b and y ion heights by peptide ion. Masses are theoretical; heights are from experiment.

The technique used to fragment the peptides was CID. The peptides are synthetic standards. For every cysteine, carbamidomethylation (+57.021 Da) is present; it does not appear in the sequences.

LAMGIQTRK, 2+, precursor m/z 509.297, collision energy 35
147.113;2 (y1) / 185.128;9 (b2)
266.664;2 (y4 2+) / 303.214;3 (y2)
316.169;2 (b3) / 323.206;3 (y5 2+)
351.716;14 (y6 2+) / 373.190;7 (b4)
404.262;14 (y3) / 417.237;100 (y7 2+)
436.245;5 (b8 2+) / 452.755;41 (y8 2+)
486.274;13 (b5) / 532.320;28 (y4)
614.333;3 (b6) / 645.404;10 (y5)
702.426;34 (y6) / 715.381;2 (b7)
833.466;22 (y7) / 871.482;13 (b8)
904.503;3 (y8)

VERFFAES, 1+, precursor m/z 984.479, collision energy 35
385.219;7 (b3) / 532.288;3 (b4)
679.356;5 (b5) / 750.393;15 (b6)
756.367;48 (y6) / 879.436;100 (b7)
885.410;6 (y7)

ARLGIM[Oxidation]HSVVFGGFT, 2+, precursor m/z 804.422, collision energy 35
381.177;9 (y4) / 398.251;1 (b4)
441.734;5 (b8 2+) / 491.269;9 (b9 2+)
511.335;6 (b5) / 528.245;10 (y5)
540.803;22 (b10 2+) / 605.800;3 (y11 2+)
614.337;26 (b11 2+) / 627.314;7 (y6)
642.848;14 (b12 2+) / 658.370;8 (b6)
671.358;59 (b13 2+) / 726.382;3 (y7)
744.893;100 (b14 2+) / 768.903;2 (y14 2+)
795.429;27 (b7) / 882.461;5 (b8)
950.473;5 (y9) / 981.530;23 (b9)
1080.598;40 (b10) / 1097.508;4 (y10)
1227.667;8 (b11) / 1284.688;2 (b12)
1341.710;2 (b13) / 1380.698;2 (y13)